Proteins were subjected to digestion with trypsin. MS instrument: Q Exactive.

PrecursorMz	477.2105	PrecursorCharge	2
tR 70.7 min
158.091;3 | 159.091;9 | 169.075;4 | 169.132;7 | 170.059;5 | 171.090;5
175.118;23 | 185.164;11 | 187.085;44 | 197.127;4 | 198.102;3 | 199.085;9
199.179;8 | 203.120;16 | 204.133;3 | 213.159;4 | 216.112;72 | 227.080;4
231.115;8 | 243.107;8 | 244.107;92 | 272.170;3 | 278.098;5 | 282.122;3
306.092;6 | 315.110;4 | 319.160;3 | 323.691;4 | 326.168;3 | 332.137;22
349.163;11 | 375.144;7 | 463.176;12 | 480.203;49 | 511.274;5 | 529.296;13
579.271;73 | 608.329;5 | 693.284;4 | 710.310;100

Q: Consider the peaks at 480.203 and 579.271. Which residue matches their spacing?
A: They sit 99.068 apart, and that matches valine (V) (residue mass 99.068).

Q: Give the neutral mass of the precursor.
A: Result 952.406 Da; calc: (m/z − 1.00728) × 2.

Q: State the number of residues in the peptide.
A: The peptide has 7 residues.

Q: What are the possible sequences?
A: {"GWMVMC[Propionamide]R": "90%"}

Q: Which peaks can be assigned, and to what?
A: 158.09 -> y1-NH3, 159.09 -> imm. W, 175.12 -> y1, 203.12 -> MV-CO internal, 216.11 -> a2, 231.12 -> MV internal, 244.11 -> b2, 278.10 -> MC[Propionamide]-CO internal, 306.09 -> MC[Propionamide] internal, 332.14 -> y2-NH3, 349.16 -> y2, 375.14 -> b3, 463.18 -> y3-NH3, 480.20 -> y3, 579.27 -> y4, 693.28 -> y5-NH3, 710.31 -> y5